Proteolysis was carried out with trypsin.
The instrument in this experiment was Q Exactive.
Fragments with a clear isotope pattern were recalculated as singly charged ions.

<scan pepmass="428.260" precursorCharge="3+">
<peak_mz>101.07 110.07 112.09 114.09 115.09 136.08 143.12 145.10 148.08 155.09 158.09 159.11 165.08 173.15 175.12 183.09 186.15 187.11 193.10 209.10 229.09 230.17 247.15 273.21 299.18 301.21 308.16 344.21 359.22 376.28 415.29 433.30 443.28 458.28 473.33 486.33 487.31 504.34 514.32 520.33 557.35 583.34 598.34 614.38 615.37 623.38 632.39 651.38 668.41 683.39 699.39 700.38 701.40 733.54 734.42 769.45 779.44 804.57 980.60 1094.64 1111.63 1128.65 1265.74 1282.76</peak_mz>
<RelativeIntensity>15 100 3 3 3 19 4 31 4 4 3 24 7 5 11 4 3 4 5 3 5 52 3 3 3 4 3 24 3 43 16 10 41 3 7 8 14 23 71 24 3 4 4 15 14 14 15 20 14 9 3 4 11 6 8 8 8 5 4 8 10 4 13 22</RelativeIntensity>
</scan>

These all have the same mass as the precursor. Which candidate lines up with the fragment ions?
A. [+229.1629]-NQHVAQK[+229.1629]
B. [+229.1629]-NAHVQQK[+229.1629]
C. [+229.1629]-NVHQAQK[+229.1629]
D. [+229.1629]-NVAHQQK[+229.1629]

D fits best.

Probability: 0.99
Peak assignments: 101.07 -> Q immonium; 110.07 -> H immonium; 209.10 -> AH internal; 230.17 -> cleaved tag; 344.21 -> b1; 376.28 -> y1; 415.29 -> a2; 443.28 -> b2; 486.33 -> a3; 487.31 -> y2-NH3; 504.34 -> y2; 514.32 -> b3; 614.38 -> y3-H2O; 615.37 -> y3-NH3; 623.38 -> a4; 632.39 -> y3; 651.38 -> b4; 769.45 -> y4; 779.44 -> b5; 1282.76 -> p